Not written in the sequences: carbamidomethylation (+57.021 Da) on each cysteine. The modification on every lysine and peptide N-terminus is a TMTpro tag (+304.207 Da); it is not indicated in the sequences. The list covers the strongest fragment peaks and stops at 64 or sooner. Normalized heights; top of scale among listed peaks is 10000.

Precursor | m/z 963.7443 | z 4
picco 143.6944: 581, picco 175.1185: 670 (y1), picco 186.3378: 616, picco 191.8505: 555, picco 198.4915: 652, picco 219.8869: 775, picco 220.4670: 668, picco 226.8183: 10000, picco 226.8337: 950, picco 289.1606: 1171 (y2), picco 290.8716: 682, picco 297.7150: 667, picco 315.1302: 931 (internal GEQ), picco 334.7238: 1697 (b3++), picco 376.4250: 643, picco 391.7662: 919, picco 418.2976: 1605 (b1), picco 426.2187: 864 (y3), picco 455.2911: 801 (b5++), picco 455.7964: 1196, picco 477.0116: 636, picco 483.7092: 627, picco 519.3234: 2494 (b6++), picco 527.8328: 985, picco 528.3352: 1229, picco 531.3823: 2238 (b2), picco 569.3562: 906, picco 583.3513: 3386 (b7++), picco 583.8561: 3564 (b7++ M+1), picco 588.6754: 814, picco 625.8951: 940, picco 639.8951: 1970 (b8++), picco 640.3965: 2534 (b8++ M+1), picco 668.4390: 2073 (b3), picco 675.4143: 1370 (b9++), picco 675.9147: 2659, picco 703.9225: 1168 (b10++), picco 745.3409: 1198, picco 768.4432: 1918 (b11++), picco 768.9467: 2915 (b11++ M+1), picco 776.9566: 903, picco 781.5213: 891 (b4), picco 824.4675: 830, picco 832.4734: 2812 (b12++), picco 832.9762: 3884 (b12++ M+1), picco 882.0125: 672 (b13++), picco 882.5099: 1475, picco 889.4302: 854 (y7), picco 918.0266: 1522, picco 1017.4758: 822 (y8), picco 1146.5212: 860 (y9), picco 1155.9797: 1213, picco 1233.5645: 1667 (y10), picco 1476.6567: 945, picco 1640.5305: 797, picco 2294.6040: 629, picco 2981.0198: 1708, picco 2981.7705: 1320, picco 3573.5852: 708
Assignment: ILHIQQQLAGEQVALSDEVNQSEQTTNFHNR (near certain, 99%)
Mods: only the fixed ones; Formula: C158[13C]7H264N48[15N]2O56; Monoisotopic mass: 3850.9523 Da; Explained intensity: 53%; Backbone bonds with an ion: 20 of 30; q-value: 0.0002; Residues the ladder does not order: A14-Q21, T25-F28

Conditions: The sample was digested using trypsin. Tandem mass spectra were obtained on Orbitrap Fusion Lumos.